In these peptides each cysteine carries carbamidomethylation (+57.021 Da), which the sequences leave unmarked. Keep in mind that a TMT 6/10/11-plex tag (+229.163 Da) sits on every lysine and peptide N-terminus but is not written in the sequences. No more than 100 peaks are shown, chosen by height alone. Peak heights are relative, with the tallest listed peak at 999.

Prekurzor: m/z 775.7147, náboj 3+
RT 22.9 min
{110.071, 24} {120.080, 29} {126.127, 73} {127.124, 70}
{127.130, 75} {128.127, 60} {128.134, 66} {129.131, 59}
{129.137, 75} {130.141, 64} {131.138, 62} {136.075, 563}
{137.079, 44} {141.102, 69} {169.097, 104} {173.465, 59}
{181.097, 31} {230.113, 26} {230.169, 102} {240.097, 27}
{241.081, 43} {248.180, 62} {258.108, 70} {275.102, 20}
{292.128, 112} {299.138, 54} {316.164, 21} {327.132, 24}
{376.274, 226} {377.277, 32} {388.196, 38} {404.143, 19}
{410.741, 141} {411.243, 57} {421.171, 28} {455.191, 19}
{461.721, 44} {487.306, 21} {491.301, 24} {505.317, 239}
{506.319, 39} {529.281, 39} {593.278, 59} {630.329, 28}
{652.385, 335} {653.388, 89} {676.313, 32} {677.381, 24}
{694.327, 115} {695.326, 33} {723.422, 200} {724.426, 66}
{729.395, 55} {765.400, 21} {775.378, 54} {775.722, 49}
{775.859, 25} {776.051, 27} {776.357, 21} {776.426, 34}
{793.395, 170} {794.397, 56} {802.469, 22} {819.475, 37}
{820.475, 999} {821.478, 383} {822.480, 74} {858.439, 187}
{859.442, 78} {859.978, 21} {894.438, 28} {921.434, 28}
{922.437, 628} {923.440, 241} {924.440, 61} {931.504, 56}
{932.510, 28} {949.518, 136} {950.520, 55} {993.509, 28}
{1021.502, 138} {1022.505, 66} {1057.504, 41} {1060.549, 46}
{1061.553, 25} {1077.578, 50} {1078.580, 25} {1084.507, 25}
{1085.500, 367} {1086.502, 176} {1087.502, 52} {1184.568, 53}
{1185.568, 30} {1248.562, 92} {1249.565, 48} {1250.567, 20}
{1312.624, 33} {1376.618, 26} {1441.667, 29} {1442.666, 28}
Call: M[+15.9949]TDTVEYYQEPAFEK (0.99)
Chemical formula: C99[13C]8H159N19[15N]2O34S
Monoisotopic mass: 2324.1288 Da
Mass error: -2.8 ppm
Explained intensity: 92%
Protein match: Mitochondrial import inner membrane translocase subunit TIM50 (CTHT_0074700, G0SI68)
Position in protein: 207-221
Species: Chaetomium thermophilum
Measured neutral mass: 2324.122 Da
Labelled peaks: y1 = 376.274, y2 = 505.317, y3 = 652.385, y4 = 723.422, y5 = 820.475, y5++ = 410.741, y6 = 949.518, y7 = 1077.578, b3 = 593.278, b4 = 694.327, b5 = 793.395, b6 = 922.437, b7 = 1085.500, b8 = 1248.562, b9 = 1376.618, y2-H2O = 487.306, y5-H2O = 802.469, y6-H2O = 931.504, y7-NH3 = 1060.549, b3-CH4SO = 529.281, b4-CH4SO = 630.329, b4-H2O = 676.313, b5-CH4SO = 729.395, b6-CH4SO = 858.439, b7-CH4SO = 1021.502, b8-CH4SO = 1184.568, b9-CH4SO = 1312.624, b10-CH4SO = 1441.667, a5 = 765.400, a6 = 894.438, a7 = 1057.504, int PA-CO = 141.102, int PA = 169.097, int QE-CO = 230.113, int QE-H2O = 240.097, int QE = 258.108, int YQ = 292.128, int YY-CO = 299.138, int PAF = 316.164, int YY = 327.132, int YQE = 421.171, int YYQ = 455.191, immonium F = 120.080, immonium Y = 136.075, intact tag = 230.169, reporter ion = 126.127, reporter ion = 127.124, reporter ion = 127.130, reporter ion = 128.127, reporter ion = 128.134, reporter ion = 129.131, reporter ion = 129.137, reporter ion = 130.141, reporter ion = 131.138, immonium Y iso1 = 137.079, y1 iso1 = 377.277, y5++ iso1 = 411.243, y2 iso1 = 506.319, y3 iso1 = 653.388, b4 iso1 = 695.326, y4 iso1 = 724.426, b5 iso1 = 794.397, y5 iso1 = 821.478, y5 iso2 = 822.480, b6-CH4SO iso1 = 859.442, b6 iso1 = 923.440, b6 iso2 = 924.440, y6-H2O iso1 = 932.510, y6 iso1 = 950.520, b7-CH4SO iso1 = 1022.505, y7-NH3 iso1 = 1061.553, y7 iso1 = 1078.580, b7 iso1 = 1086.502, b7 iso2 = 1087.502, b8-CH4SO iso1 = 1185.568, b8 iso1 = 1249.565, b8 iso2 = 1250.567, b10-CH4SO iso1 = 1442.666

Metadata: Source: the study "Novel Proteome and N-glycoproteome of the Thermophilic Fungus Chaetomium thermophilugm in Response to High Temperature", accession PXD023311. The sample material stems from Thermochaetoides thermophila. Sample conditions: strain: CGMCC 3.17990; material: mycelium; medium: CCM medium; time: 3 days growth; temperature: 30, 50 and 55 °C mixed in one TMT set; fraction: 6. Protein digestion was performed with trypsin. Fragmentation by HCD; spectra measured on Q Exactive Plus.